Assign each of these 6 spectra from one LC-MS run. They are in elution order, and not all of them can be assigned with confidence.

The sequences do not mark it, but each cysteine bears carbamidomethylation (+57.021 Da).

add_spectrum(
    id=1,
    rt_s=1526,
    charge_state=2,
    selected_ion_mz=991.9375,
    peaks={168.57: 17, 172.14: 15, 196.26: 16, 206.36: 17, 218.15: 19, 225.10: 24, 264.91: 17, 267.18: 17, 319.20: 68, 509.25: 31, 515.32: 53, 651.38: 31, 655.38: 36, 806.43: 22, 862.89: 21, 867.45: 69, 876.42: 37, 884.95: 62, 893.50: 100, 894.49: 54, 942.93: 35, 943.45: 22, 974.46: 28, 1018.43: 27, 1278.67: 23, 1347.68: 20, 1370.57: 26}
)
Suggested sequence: KSHSS[Phospho]PSLNPDAS[Phospho]PVTAK (65%) / KS[Phospho]HSSPSLNPDAS[Phospho]PVTAK (15%) / KSHS[Phospho]SPSLNPDAS[Phospho]PVTAK (10%)
Peak labels, taking the likeliest candidate: 218.15 y2+ | 319.20 y3+ | 515.32 y5+ | 1018.43 b9+ | 655.38 y7-H3PO4+ | 867.45 y9-H3PO4+ | 1278.67 y13-H3PO4+ | 509.25 b5-H3PO4+ | 806.43 b8-H3PO4+ | 1370.57 b13-H3PO4+ | 942.93 precursor-H3PO4++ | 225.10 int. SH

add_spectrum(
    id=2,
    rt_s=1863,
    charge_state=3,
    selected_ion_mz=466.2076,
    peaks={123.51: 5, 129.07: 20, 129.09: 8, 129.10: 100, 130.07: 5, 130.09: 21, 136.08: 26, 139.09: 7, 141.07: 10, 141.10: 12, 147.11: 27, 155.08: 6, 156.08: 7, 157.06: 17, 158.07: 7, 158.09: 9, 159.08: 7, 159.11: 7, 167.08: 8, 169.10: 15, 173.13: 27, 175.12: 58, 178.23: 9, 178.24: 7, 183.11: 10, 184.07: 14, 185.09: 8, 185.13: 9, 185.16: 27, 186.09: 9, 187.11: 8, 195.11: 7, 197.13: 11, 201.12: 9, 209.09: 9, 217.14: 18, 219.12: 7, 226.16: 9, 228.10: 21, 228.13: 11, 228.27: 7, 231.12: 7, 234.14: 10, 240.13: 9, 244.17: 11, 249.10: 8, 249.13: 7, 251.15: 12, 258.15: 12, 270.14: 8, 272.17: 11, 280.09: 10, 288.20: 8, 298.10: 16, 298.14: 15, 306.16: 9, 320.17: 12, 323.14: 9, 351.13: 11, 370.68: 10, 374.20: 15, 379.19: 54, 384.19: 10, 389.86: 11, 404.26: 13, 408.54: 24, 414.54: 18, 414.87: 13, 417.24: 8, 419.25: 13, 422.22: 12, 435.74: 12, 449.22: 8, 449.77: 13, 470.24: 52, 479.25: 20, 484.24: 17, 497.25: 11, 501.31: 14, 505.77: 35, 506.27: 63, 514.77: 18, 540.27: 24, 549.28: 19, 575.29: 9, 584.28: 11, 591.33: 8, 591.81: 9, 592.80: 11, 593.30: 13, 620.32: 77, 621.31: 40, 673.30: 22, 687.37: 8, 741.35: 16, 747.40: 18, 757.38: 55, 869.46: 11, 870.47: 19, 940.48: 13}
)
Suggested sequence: GGSS[Phospho]ASLHNSLMR (60%) / GGS[Phospho]SASLHNSLMR (25%) / GGSSAS[Phospho]LHNSLMR (10%)
Peak labels, taking the likeliest candidate: 175.12 y1+ | 306.16 y2+ | 419.25 y3+ | 506.27 y4+ | 620.32 y5+ | 757.38 y6+ | 379.19 y6++ | 870.47 y7+ | 435.74 y7++ | 479.25 y8++ | 514.77 y9++ | 158.09 y1-NH3+ | 370.68 y6-NH3++ | 940.48 y8-NH3+ | 470.24 y8-H2O++ | 505.77 y9-H2O++ | 549.28 y10-H3PO4++ | 592.80 y11-H3PO4++ | 621.31 y12-H3PO4++ | 184.07 b3-H2O+ | 593.30 y11-H3PO4++ isotope

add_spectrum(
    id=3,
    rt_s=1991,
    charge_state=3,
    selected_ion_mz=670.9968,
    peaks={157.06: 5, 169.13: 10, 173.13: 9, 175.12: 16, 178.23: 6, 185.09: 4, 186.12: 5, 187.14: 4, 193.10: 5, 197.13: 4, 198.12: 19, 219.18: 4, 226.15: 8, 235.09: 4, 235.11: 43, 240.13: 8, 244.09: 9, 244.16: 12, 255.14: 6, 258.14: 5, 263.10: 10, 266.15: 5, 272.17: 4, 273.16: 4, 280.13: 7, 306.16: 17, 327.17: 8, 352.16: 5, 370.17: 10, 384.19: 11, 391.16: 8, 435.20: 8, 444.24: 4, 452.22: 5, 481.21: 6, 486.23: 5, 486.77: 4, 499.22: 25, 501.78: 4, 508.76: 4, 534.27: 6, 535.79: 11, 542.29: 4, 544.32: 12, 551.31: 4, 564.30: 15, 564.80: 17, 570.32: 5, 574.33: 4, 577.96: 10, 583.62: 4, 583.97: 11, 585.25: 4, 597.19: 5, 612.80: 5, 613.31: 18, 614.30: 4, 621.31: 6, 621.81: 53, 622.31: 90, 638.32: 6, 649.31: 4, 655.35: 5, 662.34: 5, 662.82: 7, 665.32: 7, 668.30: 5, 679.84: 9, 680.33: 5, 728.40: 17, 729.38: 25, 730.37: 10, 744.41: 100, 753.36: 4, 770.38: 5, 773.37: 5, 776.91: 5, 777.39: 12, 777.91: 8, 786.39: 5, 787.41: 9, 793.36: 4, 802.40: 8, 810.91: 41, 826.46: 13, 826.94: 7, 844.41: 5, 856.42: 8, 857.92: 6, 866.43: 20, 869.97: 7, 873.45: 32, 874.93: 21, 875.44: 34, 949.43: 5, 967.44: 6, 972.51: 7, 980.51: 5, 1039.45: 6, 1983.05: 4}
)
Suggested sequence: DFQYVDRDGKDQGVNVR (99%)
Elemental formula: C85H131N27O30; Matched intensity: 26%; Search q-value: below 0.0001
Peak labels: 175.12 y1+ | 544.32 y5+ | 787.41 y7+ | 486.77 y9++ | 679.84 y12++ | 729.38 y13++ | 810.91 y14++ | 874.93 y15++ | 263.10 b2+ | 391.16 b3+ | 1039.45 b8+ | 655.35 y6-NH3+ | 770.38 y7-NH3+ | 802.40 y14-NH3++ | 866.43 y15-NH3++ | 235.11 a2+ | 665.32 precursor-NH3+++ | 486.23 int. VDRD | 875.44 y15++ isotope

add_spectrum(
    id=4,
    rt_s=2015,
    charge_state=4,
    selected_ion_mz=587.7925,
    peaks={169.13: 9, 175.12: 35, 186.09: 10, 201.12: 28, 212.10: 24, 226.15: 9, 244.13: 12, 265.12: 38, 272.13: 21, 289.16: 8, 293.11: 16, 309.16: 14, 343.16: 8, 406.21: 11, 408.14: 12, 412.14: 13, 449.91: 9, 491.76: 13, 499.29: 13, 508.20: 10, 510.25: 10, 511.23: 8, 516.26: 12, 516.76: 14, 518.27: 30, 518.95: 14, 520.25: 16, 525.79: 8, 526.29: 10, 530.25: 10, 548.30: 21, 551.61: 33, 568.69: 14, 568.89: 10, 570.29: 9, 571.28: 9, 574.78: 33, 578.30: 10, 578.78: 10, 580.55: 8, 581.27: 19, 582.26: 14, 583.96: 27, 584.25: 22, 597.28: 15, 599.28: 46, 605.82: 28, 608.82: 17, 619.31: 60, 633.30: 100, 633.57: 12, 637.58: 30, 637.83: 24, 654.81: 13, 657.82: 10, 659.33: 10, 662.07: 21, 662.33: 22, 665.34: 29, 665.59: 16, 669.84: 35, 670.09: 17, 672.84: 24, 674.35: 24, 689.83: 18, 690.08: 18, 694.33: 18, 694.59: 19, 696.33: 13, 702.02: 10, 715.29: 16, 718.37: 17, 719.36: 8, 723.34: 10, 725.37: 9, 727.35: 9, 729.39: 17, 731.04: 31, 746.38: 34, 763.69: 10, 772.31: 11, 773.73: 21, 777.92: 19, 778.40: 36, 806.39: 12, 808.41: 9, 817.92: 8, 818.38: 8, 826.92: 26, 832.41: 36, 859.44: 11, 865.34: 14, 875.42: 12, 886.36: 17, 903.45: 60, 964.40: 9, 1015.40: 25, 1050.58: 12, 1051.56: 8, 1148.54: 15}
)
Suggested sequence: QGQDVAPPPNPVPQRTS[Phospho]PTGPK (75%) / QGQDVAPPPNPVPQRT[Phospho]SPTGPK (15%)
Peak labels, taking the likeliest candidate: 499.29 y5+ | 1148.54 y10+ | 574.78 y10++ | 672.84 y12++ | 778.40 y14++ | 826.92 y15++ | 551.61 y15+++ | 583.96 y16+++ | 186.09 b2+ | 599.28 b6+ | 696.33 b7+ | 226.15 y2-H2O+ | 1050.58 y10-H3PO4+ | 525.79 y10-H3PO4++ | 729.39 y14-H3PO4++ | 777.92 y15-H3PO4++ | 412.14 b4-NH3+ | 581.27 b6-H2O+ | 582.26 b6-NH3+ | 571.28 a6+ | 309.16 int. PPN | 343.16 int. QDV | 406.21 int. PPPN | 526.29 y10-H3PO4++ isotope
Another precursor seems to contribute: HM[Oxidation]ALDMGNEIDTQNR, charge 3, m/z 587.60; its peaks: 175.12 y1+ | 289.16 y2+ | 518.27 y4+ | 584.25 b5+ | 633.30 y5+ | 715.29 b6+ | 746.38 y6+ | 772.31 b7+ | 875.42 y7+ | 886.36 b8+ | 1015.40 b9+

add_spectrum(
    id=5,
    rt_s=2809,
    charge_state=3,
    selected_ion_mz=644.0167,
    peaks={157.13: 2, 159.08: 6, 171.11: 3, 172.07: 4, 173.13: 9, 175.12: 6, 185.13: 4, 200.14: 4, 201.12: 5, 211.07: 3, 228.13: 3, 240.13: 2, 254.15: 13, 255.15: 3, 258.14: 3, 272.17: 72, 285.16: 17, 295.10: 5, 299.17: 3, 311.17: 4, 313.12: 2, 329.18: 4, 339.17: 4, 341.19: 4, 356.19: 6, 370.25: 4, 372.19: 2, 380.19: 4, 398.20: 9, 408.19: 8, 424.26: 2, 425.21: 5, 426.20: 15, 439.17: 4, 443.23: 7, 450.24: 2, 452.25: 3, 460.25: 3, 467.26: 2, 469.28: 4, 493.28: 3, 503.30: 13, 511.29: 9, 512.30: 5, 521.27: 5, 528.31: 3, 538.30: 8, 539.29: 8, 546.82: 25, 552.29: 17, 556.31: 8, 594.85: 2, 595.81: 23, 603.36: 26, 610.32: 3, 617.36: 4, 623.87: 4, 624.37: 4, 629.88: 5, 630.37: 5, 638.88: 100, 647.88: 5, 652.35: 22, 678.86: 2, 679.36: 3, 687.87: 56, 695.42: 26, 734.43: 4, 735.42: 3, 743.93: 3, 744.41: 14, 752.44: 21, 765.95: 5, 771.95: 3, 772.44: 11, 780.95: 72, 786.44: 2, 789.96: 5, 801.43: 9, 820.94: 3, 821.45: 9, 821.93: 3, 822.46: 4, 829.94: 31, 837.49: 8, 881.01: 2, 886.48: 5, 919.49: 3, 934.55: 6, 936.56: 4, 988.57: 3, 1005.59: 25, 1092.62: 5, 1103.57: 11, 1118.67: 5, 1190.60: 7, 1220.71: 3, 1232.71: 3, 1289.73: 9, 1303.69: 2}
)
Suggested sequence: ASIGNIALSPSPVRKS[Phospho]PR (99%)
Elemental formula: C80H141N26O27P; Matched intensity: 77%; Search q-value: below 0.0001
Peak labels: 175.12 y1+ | 272.17 y2+ | 439.17 y3+ | 919.49 y7+ | 460.25 y7++ | 1103.57 y9+ | 552.29 y9++ | 1190.60 y10+ | 595.81 y10++ | 1303.69 y11+ | 652.35 y11++ | 687.87 y12++ | 744.41 y13++ | 801.43 y14++ | 886.48 y16++ | 159.08 b2+ | 329.18 b4+ | 443.23 b5+ | 556.31 b6+ | 829.94 b16++ | 341.19 y3-H3PO4+ | 503.30 y9-H3PO4++ | 1092.62 y10-H3PO4+ | 546.82 y10-H3PO4++ | 603.36 y11-H3PO4++ | 638.88 y12-H3PO4++ | 678.86 y12-H2O++ | 695.42 y13-H3PO4++ | 752.44 y14-H3PO4++ | 837.49 y16-H3PO4++ | 881.01 y17-H3PO4++ | 254.15 b3-H2O+ | 311.17 b4-H2O+ | 425.21 b5-H2O+ | 426.20 b5-NH3+ | 538.30 b6-H2O+ | 539.29 b6-NH3+ | 610.32 b7-NH3+ | 780.95 b16-H3PO4++ | 528.31 a6+ | 157.13 int. IA-CO | 171.11 int. IG | 172.07 int. GN | 173.13 int. SI-CO | 185.13 int. IA | 200.14 int. NI-CO | 201.12 int. SI | 228.13 int. NI | 240.13 int. SIG-H2O | 258.14 int. SIG | 285.16 int. IGN | 299.17 int. NIA | 356.19 int. GNIA | 372.19 int. SIGN | 679.36 y12-H2O++ isotope

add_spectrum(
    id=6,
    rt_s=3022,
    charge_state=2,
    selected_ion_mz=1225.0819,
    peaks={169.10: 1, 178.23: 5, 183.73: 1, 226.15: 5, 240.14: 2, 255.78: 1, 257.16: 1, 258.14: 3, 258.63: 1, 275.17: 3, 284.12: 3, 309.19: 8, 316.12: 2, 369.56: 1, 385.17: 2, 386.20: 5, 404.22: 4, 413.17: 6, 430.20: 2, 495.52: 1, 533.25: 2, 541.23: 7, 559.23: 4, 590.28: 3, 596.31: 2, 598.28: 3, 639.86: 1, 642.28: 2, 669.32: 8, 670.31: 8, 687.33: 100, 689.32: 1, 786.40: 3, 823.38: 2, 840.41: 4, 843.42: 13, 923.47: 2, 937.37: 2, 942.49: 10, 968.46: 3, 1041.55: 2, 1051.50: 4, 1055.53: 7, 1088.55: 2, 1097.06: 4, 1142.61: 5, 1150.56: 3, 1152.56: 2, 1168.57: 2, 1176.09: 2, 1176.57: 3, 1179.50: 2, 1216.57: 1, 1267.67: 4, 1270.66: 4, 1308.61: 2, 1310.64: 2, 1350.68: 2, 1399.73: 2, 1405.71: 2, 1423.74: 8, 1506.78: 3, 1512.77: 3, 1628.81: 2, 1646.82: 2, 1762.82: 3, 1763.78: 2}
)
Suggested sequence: AST[Phospho]PKEQDLEGATVVGVPGEEQK (95%)
Elemental formula: C100H166N27O42P; Matched intensity: 72%
Peak labels: 275.17 y2+ | 404.22 y3+ | 533.25 y4+ | 590.28 y5+ | 687.33 y6+ | 786.40 y7+ | 843.42 y8+ | 942.49 y9+ | 1041.55 y10+ | 1142.61 y11+ | 1270.66 y13+ | 1512.77 y15+ | 1055.53 y20++ | 937.37 b8+ | 1179.50 b10+ | 1762.82 b17+ | 257.16 y2-H2O+ | 258.14 y2-NH3+ | 386.20 y3-H2O+ | 669.32 y6-H2O+ | 670.31 y6-NH3+ | 1097.06 y21-H3PO4++ | 596.31 b6-H3PO4+ | 1310.64 b13-H3PO4+ | 823.38 b16-H2O++ | 1176.09 precursor-H3PO4++ | 1216.57 precursor-NH3++ | 226.15 int. PK | 284.12 int. PGE | 316.12 int. GEE | 413.17 int. PGEE | 541.23 int. PGEEQ | 598.28 int. PKEQD

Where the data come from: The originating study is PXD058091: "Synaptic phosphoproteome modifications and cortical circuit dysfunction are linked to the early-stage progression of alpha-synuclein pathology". The sample comes from Mus musculus. Proteins were digested with trypsin. Fragment spectra were generated by HCD and measured on Orbitrap Fusion Lumos.